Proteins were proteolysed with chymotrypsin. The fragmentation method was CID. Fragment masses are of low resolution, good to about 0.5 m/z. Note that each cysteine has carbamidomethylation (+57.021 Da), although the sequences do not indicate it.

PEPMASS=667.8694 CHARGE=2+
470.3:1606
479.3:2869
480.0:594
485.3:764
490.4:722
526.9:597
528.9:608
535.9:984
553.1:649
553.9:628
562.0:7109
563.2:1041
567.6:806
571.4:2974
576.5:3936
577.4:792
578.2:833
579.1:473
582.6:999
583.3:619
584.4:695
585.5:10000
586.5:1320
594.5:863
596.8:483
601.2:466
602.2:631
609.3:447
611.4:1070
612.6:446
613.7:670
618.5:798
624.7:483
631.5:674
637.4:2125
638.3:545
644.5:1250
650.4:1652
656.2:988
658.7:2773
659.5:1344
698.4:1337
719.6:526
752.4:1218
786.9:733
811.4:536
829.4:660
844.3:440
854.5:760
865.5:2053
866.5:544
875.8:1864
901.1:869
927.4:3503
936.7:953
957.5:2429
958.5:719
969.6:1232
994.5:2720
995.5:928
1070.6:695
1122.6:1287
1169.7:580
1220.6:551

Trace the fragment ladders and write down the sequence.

The precursor at m/z 667.8694, charge 2+, has a neutral mass of 1333.724 Da.

Take water plus a proton (19.018) as the start and read the y series from the C-terminus:
y? 637.4: +618.4 = an unresolved gap
y? 752.4: +115.0 = D
y? 865.5: +113.1 = L/I
y? 994.5: +129.0 = E
y? 1122.6: +128.1 = K/Q
Step from the last y ion to MH+: 212.1 = a gap that could be D + P, or L/I + V

b ladder from the N-terminus, baseline proton = 1.007:
b? 470.3: +469.3 = an unresolved gap
b? 583.3: +113.0 = L/I
b? 698.4: +115.1 = D
b? 854.5: +156.1 = R
b? 969.6: +115.1 = D
b? 1070.6: +101.0 = T
b? 1169.7: +99.1 = V
Between the last b ion and the whole peptide (MH+ - H2O): 147.0 = F

Together the steps give [212.1](K/Q)ELDRDTVF, with each open stretch written as its mass. Leu and Ile weigh the same, so both are written L.

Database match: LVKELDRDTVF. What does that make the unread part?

The gap of 212.1 is LV, calculated 212.152.
Calculated mass 1333.724 Da; observed 1333.724 Da.

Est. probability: 99%
Ion assignments:
585.5	b10^2
562.0	y9^2
576.5	b10-H2O^2
658.7	parent-H2O^2
994.5	y8
637.4	y5
865.5	y7
470.3	b4
698.4	b6
1122.6	y9
969.6	b8
752.4	y6
611.4	y10^2
535.9	b9^2
995.5	y8 13C
854.5	b7
1070.6	b9
583.3	b5
1169.7	b10
638.3	y5 13C
866.5	y7 13C